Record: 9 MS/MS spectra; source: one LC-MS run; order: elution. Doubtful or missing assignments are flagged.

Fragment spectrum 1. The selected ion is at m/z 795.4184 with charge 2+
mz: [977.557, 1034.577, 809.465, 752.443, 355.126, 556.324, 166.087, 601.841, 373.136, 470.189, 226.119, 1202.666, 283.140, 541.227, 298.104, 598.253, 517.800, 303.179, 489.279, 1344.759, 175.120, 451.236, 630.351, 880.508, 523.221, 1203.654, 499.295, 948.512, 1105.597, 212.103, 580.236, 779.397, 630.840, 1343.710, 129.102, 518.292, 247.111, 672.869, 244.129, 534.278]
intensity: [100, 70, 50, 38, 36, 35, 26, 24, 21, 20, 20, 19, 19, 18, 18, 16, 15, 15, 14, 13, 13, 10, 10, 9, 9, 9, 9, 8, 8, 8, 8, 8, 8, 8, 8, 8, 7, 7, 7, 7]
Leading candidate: no reliable match

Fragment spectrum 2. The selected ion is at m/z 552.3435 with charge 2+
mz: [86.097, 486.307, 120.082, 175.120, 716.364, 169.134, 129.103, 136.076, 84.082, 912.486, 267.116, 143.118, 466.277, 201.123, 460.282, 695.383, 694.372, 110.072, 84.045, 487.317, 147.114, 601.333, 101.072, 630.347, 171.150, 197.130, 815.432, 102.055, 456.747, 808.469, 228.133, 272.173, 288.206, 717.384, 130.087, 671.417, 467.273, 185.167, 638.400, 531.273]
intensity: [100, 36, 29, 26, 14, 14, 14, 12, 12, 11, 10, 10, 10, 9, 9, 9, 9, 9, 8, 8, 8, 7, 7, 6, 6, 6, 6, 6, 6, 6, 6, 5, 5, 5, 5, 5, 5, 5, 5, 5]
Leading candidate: [+27.9949]-LLNIRPPPR - doubtful
Fragment ions: 86.097 imm(L/I), 175.120 y1, 272.173 y2, 466.277 y4, 638.400 b5

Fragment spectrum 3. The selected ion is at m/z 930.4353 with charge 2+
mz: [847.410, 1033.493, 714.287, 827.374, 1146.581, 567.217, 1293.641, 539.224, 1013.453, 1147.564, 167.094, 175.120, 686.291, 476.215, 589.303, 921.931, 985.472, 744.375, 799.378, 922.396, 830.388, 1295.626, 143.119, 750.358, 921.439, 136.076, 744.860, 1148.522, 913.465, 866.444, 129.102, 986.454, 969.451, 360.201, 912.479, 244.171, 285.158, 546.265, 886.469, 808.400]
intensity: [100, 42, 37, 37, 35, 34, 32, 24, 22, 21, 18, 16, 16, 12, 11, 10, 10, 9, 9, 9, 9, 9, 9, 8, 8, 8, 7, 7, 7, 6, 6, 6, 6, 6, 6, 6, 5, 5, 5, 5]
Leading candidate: DEAGH[+57.0215]FLWPGFGENAR - leaning
Fragment ions: 175.120 y1, 360.201 y3, 539.224 a5, 546.265 y5, 567.217 b5, 686.291 a6, 714.287 b6, 744.375 y12²⁺, 750.358 y7, 799.378 a7, 808.400 y14²⁺, 827.374 b7, 830.388 y8-NH3, 847.410 y8, 1013.453 b8, 1033.493 y9, 1146.581 y10, 1293.641 y11

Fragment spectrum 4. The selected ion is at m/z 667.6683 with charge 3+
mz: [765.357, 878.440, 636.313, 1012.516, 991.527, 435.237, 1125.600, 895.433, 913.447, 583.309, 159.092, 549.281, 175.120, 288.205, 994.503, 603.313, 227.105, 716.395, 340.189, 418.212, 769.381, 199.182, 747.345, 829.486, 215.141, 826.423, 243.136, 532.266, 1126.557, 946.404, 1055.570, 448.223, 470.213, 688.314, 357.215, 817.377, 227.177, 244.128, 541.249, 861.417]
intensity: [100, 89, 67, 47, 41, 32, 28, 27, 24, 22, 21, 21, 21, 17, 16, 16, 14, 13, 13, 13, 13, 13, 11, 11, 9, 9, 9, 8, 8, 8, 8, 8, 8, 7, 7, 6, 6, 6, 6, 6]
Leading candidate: GGHFAAFEEPELLAQ[+0.9840]DIR - fairly confident
Mods: deamidation on Q15; Organism: Homo sapiens; Order not shown by the fragments: G1-A5, P10-E11, Q15-D16
Fragment ions: 175.120 y1, 288.205 y2, 470.213 b5, 532.266 y4, 541.249 b6, 603.313 y5, 688.314 b7, 716.395 y6, 817.377 b8, 829.486 y7, 946.404 b9, 1055.570 y9

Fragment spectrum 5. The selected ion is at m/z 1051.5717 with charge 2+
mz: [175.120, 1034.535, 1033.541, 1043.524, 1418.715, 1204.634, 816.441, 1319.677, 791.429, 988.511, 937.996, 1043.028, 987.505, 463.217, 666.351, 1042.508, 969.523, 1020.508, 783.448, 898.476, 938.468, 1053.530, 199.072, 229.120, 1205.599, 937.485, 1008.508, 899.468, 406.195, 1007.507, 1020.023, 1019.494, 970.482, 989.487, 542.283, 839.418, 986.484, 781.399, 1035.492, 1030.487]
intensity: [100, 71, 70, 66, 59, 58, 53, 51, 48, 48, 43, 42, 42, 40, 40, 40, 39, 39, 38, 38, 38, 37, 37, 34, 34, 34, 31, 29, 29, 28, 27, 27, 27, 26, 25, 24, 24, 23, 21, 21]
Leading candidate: VELEAK[+14.0157]VDALNDEINFLR - fairly confident
Mods: methylation on K6; Organism: Homo sapiens; Order not shown by the fragments: V1-E2, L3-E4, N11-D12, E13-L17
Fragment ions: 175.120 y1, 229.120 b2, 542.283 b5, 783.448 b7, 791.429 y6, 816.441 y14²⁺, 898.476 b8, 969.523 b9, 1020.508 y8, 1043.028 precursor-NH3²⁺, 1043.524 precursor-NH3²⁺ M+1, 1204.634 y10, 1319.677 y11, 1418.715 y12

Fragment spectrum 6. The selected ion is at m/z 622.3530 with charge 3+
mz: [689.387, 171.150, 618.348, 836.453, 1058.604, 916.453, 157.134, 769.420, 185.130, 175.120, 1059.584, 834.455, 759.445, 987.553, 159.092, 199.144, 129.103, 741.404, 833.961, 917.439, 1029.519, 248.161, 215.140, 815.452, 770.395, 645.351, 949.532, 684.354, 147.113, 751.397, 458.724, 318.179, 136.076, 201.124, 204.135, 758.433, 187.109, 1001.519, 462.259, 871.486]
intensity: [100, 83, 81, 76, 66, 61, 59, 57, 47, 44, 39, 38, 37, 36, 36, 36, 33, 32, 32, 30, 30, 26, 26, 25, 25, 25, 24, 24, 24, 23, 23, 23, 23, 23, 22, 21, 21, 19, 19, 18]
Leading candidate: VVSVLTVLHQD[+57.0215]WLNGK - doubtful / VVSVLTVLH[+57.0215]QDWLNGK - doubtful
The doubt is over which residue is modified.
Fragment ions for the leading candidate: 129.103 y1-H2O, 147.113 y1, 159.092 imm(W), 171.150 a2, 187.109 y2-NH3, 199.144 b2, 204.135 y2, 318.179 y3, 684.354 y11²⁺, 833.961 y14²⁺, 917.439 y7

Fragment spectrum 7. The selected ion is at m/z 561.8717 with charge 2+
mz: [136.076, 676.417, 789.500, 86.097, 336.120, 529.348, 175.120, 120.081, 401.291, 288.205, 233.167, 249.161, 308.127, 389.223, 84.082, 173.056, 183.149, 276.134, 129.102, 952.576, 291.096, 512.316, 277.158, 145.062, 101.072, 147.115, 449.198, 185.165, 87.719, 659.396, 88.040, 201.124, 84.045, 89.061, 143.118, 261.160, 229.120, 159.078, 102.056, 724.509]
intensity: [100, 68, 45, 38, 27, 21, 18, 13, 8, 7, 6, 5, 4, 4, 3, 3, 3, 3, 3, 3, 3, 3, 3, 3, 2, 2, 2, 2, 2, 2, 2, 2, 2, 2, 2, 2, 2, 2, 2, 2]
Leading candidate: [+57.0215]-VLELLLPIR - tentative
Fragment ions: 84.045 imm(E-H2O), 86.097 imm(L/I), 102.056 imm(E), 129.102 a1, 175.120 y1, 288.205 y2, 512.316 b4, 724.509 y6

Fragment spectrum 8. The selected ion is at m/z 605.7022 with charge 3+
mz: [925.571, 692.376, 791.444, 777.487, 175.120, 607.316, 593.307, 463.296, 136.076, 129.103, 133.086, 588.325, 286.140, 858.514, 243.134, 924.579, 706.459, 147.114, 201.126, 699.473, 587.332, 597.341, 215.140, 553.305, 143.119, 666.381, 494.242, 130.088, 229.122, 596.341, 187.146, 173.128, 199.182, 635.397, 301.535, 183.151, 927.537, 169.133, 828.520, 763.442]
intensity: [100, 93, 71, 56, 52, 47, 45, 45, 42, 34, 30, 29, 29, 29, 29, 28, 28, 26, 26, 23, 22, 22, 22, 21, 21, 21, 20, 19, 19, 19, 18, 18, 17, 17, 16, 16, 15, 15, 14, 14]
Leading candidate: [+57.0215]-GHEIVVVVPEVNLLLK - tentative / GH[+57.0215]EIVVVVPEVNLLLK - doubtful / GHE[+57.0215]IVVVVPEVNLLLK - doubtful
The doubt is over which residue is modified.
Fragment ions for the leading candidate: 129.103 y1-H2O, 130.088 y1-NH3, 147.114 y1, 187.146 y3²⁺, 463.296 y8²⁺, 494.242 b4, 553.305 internal PEVNL, 593.307 b5, 666.381 internal PEVNLL, 692.376 b6, 699.473 y6, 791.444 b7, 828.520 y7, 925.571 y8

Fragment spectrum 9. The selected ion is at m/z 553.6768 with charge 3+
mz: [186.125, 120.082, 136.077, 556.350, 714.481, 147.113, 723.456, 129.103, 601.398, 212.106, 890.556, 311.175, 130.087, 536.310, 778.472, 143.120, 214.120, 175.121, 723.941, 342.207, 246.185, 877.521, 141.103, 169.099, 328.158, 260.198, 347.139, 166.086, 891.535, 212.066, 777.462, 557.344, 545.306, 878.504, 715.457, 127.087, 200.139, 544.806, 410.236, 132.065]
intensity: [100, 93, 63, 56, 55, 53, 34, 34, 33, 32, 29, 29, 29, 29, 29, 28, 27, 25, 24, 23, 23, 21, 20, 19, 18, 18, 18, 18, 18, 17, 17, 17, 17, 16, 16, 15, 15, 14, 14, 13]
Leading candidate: NVNIFK[+14.0157]FIIPNVVK - doubtful
Fragment ions: 120.082 imm(F), 129.103 y1-H2O, 130.087 y1-NH3, 147.113 y1, 186.125 a2, 214.120 b2, 246.185 y2, 311.175 internal PNV, 328.158 b3, 556.350 y5, 723.456 y12²⁺

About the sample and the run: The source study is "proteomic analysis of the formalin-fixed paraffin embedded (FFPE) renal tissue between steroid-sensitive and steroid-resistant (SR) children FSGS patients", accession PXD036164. The biological source of the sample is Homo sapiens. The sample: material: kidney biopsy, formalin-fixed paraffin-embedded; clinical group: focal segmental glomerulosclerosis (children). The digestion used trypsin. The fragmentation method was HCD, and the measurements were made on Q Exactive HF.